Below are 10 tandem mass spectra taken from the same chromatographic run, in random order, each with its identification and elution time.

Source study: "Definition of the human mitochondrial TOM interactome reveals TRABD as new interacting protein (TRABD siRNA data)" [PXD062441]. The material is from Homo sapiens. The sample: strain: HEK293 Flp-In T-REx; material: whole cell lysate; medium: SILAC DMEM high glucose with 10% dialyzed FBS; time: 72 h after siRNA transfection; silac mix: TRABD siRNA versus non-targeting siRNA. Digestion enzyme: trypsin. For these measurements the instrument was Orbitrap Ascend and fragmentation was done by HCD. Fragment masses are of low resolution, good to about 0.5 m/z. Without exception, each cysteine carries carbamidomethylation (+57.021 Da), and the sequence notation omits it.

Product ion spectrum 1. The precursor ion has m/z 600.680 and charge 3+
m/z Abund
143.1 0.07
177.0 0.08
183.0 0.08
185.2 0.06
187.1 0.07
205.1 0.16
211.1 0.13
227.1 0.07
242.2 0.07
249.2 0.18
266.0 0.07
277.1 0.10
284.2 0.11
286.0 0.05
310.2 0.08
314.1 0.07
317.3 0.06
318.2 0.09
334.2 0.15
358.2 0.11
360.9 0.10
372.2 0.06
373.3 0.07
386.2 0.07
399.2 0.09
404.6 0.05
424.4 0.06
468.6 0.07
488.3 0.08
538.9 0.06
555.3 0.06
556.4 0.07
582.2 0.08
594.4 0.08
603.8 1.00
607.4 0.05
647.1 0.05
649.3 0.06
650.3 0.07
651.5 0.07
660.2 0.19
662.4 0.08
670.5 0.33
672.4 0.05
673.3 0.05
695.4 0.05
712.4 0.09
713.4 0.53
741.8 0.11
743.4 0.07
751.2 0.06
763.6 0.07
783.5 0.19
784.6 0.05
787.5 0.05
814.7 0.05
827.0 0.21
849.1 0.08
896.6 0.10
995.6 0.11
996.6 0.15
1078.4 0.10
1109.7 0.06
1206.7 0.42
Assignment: FGLYLPLFK[Label:13C(6)15N(2)]PSVSTSK[Label:13C(6)15N(2)] (high, 99%)
Peak labels:
a2	177.0
b2-H2O	187.1
b2	205.1
y2	242.2
y8+++	284.2
b3	318.2
y10++	555.3
b5	594.4
y11++	603.8
y12++	660.2
b6-H2O	673.3
y7-H2O	695.4
y7	713.4
y13++	741.8
y15++	827.0
y9	996.6
y10	1109.7
y11	1206.7
Eluted at 68.1 min

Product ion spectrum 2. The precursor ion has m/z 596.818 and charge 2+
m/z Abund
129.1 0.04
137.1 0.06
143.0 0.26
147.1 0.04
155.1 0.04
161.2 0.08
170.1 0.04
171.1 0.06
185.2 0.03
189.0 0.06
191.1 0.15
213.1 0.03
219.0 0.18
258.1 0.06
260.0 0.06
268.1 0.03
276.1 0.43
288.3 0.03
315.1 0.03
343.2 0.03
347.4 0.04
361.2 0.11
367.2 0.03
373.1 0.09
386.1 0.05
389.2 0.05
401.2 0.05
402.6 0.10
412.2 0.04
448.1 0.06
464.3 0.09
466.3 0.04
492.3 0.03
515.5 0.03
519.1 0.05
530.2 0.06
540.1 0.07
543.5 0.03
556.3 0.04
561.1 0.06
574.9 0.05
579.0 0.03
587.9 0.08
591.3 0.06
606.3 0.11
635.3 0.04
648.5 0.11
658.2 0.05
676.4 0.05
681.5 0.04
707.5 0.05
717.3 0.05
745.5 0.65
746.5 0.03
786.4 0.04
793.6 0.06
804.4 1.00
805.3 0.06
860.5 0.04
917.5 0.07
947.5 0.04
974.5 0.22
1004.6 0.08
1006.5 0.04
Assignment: TSSGDPPSPLVK[Label:13C(6)15N(2)] (high, 99%)
Peak labels:
y1-H2O	137.1
y1	155.1
a2	161.2
b2-H2O	171.1
b2	189.0
b3-H2O	258.1
b3	276.1
b4-H2O	315.1
y3	367.2
y7++	373.1
b5	448.1
y4	464.3
prec-H2O++	587.9
y6	648.5
y7	745.5
y7 M+1	746.5
y8	860.5
y9	917.5
y10	1004.6
Eluted at 27.6 min

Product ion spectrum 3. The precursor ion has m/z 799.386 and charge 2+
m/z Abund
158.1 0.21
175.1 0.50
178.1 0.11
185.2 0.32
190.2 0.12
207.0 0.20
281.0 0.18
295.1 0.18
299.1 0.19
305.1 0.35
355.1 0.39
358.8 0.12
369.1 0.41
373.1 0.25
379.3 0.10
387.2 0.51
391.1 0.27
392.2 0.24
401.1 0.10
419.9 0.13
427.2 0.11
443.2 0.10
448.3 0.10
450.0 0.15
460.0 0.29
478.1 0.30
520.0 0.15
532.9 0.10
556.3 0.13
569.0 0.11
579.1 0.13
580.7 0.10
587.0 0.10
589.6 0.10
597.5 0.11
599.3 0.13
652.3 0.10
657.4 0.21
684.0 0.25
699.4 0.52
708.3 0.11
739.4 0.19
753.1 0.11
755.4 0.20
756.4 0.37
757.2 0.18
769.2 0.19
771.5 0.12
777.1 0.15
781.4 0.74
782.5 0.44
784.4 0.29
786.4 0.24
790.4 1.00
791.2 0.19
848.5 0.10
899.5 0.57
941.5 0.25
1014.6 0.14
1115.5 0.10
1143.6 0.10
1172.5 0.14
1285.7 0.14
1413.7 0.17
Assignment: SSGGR[Label:13C(6)15N(4)]EDLESSGLQR[Label:13C(6)15N(4)] (high, 99%)
Peak labels:
b2	175.1
y1	185.2
y2-H2O	295.1
a6	556.3
b12++	587.0
y6	657.4
y12++	684.0
b7	699.4
a8	784.4
y7	786.4
prec-H2O++	790.4
y8	899.5
b9	941.5
y9	1014.6
b11	1115.5
y10	1143.6
b12	1172.5
b13	1285.7
b14	1413.7
Eluted at 23.5 min

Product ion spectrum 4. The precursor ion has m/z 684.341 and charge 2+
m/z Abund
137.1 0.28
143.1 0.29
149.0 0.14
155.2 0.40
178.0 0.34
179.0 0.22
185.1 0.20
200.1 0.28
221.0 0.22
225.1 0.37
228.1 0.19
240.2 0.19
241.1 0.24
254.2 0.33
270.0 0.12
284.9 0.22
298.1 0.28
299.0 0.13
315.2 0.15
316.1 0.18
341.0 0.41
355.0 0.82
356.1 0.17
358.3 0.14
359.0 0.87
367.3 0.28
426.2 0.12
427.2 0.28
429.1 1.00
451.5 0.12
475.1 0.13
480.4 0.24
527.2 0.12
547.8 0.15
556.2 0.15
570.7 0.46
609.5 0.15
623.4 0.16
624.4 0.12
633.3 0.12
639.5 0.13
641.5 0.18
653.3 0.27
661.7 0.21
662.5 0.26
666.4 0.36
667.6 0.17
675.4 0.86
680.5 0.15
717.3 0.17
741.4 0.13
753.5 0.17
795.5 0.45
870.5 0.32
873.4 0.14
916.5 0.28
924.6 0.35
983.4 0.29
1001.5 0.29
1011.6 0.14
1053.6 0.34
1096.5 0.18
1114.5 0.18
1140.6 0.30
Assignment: QGEEEDAEIIVK[Label:13C(6)15N(2)] (high, 99%)
Peak labels:
y1-H2O	137.1
y1	155.2
y2	254.2
b3-NH3	298.1
b3	315.2
y6++	341.0
y3	367.3
b4-H2O	426.2
b4-NH3	427.2
y4	480.4
b5-NH3	556.2
y5	609.5
y6-H2O	662.5
prec-H2O++	675.4
y6	680.5
b7-H2O	741.4
y7	795.5
y8	924.6
b9-H2O	983.4
b9	1001.5
y9	1053.6
b10-H2O	1096.5
b10	1114.5
Eluted at 35.3 min

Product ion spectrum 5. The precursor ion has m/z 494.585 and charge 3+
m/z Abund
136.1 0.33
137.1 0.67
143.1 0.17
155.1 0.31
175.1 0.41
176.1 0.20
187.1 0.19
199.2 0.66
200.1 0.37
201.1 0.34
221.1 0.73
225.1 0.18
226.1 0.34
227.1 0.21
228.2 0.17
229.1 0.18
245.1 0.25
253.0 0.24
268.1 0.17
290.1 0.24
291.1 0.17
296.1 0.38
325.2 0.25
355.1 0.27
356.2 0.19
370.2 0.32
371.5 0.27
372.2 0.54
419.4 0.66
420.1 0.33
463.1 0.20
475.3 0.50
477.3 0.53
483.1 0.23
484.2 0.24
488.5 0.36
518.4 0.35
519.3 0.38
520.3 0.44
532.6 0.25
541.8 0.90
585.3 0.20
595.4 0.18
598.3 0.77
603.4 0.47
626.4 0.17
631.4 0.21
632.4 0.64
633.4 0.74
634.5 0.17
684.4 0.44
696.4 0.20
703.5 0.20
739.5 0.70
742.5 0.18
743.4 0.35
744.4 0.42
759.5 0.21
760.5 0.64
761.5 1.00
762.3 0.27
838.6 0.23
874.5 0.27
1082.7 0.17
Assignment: NGDLDEVK[Label:13C(6)15N(2)]DYVAK[Label:13C(6)15N(2)] (high, 99%)
Peak labels:
immonium Y	136.1
y1-H2O	137.1
y1	155.1
y2	226.1
y3	325.2
y6++	370.2
b7++	372.2
y7++	420.1
y8++	484.2
y4	488.5
y9++	541.8
y5-H2O	585.3
y10++	598.3
y5	603.4
b6-H2O	626.4
y12++	684.4
y6	739.5
b7	743.4
y7	838.6
y9	1082.7
Eluted at 42.2 min

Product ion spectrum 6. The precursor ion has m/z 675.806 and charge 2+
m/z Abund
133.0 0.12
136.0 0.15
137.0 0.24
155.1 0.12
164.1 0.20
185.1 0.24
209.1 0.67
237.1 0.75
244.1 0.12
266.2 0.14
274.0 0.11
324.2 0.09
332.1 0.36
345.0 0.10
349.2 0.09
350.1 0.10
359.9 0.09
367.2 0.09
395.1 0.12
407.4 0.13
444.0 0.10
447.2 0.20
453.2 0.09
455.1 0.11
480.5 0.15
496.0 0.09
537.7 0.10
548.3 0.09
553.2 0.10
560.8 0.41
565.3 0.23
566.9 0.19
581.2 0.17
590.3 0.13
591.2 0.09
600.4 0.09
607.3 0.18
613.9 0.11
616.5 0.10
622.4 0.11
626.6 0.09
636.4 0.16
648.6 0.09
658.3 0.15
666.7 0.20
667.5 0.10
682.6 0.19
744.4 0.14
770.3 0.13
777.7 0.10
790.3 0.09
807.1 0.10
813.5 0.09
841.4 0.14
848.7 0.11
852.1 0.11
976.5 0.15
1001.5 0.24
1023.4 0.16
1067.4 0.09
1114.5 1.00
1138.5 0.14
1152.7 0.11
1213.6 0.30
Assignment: HVLCAYCYEK[Label:13C(6)15N(2)] (high, 99%)
Peak labels:
immonium Y	136.0
y1-H2O	137.0
y1	155.1
a2	209.1
b2	237.1
y2-H2O	266.2
b3-H2O	332.1
b3	350.1
y3	447.2
b5	581.2
y4-NH3	590.3
y4	607.3
prec-H2O++	666.7
b6	744.4
y5	770.3
y6	841.4
y7	1001.5
b8	1067.4
y8	1114.5
y9	1213.6
Eluted at 28.7 min

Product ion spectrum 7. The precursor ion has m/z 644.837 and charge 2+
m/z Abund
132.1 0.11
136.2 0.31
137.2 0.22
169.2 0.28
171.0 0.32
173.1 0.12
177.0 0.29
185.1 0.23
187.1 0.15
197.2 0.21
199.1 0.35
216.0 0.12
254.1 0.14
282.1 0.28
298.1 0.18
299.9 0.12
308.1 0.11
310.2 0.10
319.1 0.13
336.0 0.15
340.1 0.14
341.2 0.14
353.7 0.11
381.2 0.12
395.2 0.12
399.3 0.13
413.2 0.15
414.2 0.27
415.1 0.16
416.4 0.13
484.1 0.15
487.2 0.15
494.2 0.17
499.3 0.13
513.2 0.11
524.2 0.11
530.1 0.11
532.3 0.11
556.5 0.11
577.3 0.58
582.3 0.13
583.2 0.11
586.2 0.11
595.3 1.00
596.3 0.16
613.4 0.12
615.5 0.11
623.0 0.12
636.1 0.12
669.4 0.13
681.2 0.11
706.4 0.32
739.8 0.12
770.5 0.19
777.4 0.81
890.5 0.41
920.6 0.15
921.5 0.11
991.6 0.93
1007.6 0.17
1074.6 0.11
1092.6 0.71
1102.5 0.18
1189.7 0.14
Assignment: VPTTLAEYCVK[Label:13C(6)15N(2)] (high, 99%)
Peak labels:
immonium Y	136.2
a2	169.2
b2	197.2
y2	254.1
b3	298.1
y5++	353.7
b4-H2O	381.2
b4	399.3
y3	414.2
y4	577.3
y10++	595.3
prec-H2O++	636.1
y5	706.4
y6	777.4
y7	890.5
y8	991.6
y9-H2O	1074.6
y9	1092.6
y10	1189.7
Eluted at 42.5 min

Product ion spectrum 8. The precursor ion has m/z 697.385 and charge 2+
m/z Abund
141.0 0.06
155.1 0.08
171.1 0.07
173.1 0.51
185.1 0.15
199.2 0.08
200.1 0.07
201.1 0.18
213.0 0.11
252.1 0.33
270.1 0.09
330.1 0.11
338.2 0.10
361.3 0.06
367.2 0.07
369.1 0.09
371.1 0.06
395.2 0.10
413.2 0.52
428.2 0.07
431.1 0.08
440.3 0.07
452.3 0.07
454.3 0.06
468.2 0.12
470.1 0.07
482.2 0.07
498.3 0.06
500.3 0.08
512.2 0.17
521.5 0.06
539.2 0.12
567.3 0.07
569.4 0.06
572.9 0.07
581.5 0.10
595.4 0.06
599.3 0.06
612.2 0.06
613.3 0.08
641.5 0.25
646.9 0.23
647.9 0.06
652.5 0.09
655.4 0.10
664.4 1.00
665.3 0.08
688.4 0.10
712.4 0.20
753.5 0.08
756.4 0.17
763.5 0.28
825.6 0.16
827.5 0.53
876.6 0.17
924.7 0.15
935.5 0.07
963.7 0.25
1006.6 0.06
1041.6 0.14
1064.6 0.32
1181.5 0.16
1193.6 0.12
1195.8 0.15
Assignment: SLETSLVPLSDPK[Label:13C(6)15N(2)] (high, 99%)
Peak labels:
y1	155.1
a2	173.1
b2	201.1
y2	252.1
b3	330.1
y3	367.2
b4-H2O	413.2
b4	431.1
y4	454.3
y9++	482.2
b5-H2O	500.3
y5	567.3
b6-H2O	613.3
y6	664.4
y6 M+1	665.3
prec-H2O++	688.4
b7-H2O	712.4
y7	763.5
b8	827.5
y8	876.6
y9	963.7
y10	1064.6
y11	1193.6
Eluted at 54.7 min

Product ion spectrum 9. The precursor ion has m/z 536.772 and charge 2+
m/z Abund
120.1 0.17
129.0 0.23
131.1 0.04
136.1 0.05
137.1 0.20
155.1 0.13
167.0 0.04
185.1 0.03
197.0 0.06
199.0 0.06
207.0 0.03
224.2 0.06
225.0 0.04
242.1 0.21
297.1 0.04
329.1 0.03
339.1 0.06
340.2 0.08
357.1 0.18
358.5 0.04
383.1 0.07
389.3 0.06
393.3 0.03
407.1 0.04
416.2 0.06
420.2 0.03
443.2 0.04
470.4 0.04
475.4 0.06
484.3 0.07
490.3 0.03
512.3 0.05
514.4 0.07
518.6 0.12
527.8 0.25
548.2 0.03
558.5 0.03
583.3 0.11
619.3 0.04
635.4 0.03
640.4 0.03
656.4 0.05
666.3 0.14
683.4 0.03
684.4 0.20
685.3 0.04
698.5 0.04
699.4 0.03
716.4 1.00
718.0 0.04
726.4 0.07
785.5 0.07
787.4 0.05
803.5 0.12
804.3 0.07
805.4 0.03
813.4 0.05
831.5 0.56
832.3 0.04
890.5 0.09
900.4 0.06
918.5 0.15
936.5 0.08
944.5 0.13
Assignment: R[Label:13C(6)15N(4)]TDEATFSK[Label:13C(6)15N(2)] (high, 99%)
Peak labels:
immonium F	120.1
y1-H2O	137.1
y1	155.1
y2-H2O	224.2
y2	242.1
b3	383.1
y3	389.3
y4	490.3
b4	512.3
prec-H2O++	527.8
b5	583.3
b6-H2O	666.3
b6	684.4
b6 M+1	685.3
y7-H2O	787.4
a7	803.5
b7-H2O	813.4
b7	831.5
b7 M+1	832.3
b8-H2O	900.4
b8	918.5
Eluted at 14.7 min

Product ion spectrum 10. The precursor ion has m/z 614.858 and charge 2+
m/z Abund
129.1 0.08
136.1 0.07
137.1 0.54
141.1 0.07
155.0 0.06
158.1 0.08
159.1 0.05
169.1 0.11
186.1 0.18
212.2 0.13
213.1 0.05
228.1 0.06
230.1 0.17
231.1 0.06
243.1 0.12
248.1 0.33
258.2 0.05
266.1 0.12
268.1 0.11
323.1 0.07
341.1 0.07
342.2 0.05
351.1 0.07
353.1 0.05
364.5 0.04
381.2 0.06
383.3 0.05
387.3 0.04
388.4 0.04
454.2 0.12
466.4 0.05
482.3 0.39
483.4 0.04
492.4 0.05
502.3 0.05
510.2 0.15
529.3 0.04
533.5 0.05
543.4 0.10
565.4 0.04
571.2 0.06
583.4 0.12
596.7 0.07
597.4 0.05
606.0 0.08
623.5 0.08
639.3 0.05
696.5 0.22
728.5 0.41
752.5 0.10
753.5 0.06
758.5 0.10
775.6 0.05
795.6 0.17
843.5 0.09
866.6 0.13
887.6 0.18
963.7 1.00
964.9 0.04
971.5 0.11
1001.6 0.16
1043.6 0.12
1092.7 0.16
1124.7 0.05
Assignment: K[Label:13C(6)15N(2)]EPAVLELEGK[Label:13C(6)15N(2)] (high, 99%)
Peak labels:
y1-H2O	137.1
y1	155.0
y2	212.2
b2-H2O	248.1
b2	266.1
y3-H2O	323.1
y4	454.2
y9++	482.3
b5	533.5
y5-H2O	565.4
y5	583.4
prec-H2O++	606.0
y6	696.5
b7-NH3	758.5
b7	775.6
y7	795.6
y8	866.6
y9	963.7
y10	1092.7
Eluted at 37.6 min